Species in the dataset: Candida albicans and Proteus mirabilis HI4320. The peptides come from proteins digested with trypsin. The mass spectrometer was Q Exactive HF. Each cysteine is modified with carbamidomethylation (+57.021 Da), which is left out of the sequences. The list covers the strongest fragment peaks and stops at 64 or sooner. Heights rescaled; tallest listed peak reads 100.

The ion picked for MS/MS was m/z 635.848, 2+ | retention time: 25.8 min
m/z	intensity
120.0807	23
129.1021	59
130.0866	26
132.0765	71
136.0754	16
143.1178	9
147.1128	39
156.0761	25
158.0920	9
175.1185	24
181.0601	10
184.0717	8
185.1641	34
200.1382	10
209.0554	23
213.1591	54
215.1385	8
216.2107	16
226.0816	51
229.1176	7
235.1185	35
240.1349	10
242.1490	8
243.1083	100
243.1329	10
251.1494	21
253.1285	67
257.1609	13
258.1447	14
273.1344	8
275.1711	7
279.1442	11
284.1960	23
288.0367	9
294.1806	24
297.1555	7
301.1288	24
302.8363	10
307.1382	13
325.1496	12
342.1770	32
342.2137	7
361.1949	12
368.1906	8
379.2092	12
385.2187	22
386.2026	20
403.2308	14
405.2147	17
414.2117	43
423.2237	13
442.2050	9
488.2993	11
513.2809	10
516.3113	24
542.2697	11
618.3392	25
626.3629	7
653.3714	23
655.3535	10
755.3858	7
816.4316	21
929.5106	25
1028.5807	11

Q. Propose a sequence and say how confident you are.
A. NQVLYHLQQK [firm, 99%]

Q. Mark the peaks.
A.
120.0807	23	unassigned
129.1021	59	y1-H2O
130.0866	26	y1-NH3
132.0765	71	unassigned
136.0754	16	immonium Y
143.1178	9	unassigned
147.1128	39	y1
156.0761	25	unassigned
158.0920	9	unassigned
175.1185	24	unassigned
181.0601	10	unassigned
184.0717	8	unassigned
185.1641	34	unassigned
200.1382	10	unassigned
209.0554	23	unassigned
213.1591	54	unassigned
215.1385	8	unassigned
216.2107	16	unassigned
226.0816	51	b2-NH3
229.1176	7	unassigned
235.1185	35	unassigned
240.1349	10	unassigned
242.1490	8	unassigned
243.1083	100	b2
243.1329	10	unassigned
251.1494	21	unassigned
253.1285	67	unassigned
257.1609	13	y2-H2O
258.1447	14	y2-NH3
273.1344	8	unassigned
275.1711	7	y2
279.1442	11	unassigned
284.1960	23	unassigned
288.0367	9	unassigned
294.1806	24	unassigned
297.1555	7	unassigned
301.1288	24	unassigned
302.8363	10	unassigned
307.1382	13	unassigned
325.1496	12	b3-NH3
342.1770	32	b3
342.2137	7	unassigned
361.1949	12	unassigned
368.1906	8	unassigned
379.2092	12	HLQ internal
385.2187	22	y3-H2O
386.2026	20	y3-NH3
403.2308	14	y3
405.2147	17	unassigned
414.2117	43	LYH internal
423.2237	13	unassigned
442.2050	9	unassigned
488.2993	11	unassigned
513.2809	10	VLYH internal
516.3113	24	y4
542.2697	11	YHLQ internal
618.3392	25	unassigned
626.3629	7	unassigned
653.3714	23	y5
655.3535	10	unassigned
755.3858	7	b6
816.4316	21	y6
929.5106	25	y7
1028.5807	11	y8

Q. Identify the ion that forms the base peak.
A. m/z 243.1083 represents b2, namely the first 2 residues (NQ), charge 1+.

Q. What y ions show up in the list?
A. y1, y2, y3, y4, y5, y6, y7 and y8.

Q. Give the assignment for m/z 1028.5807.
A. The signal at m/z 1028.5807 is annotated y8: the last 8 residues (VLYHLQQK), charge 1+.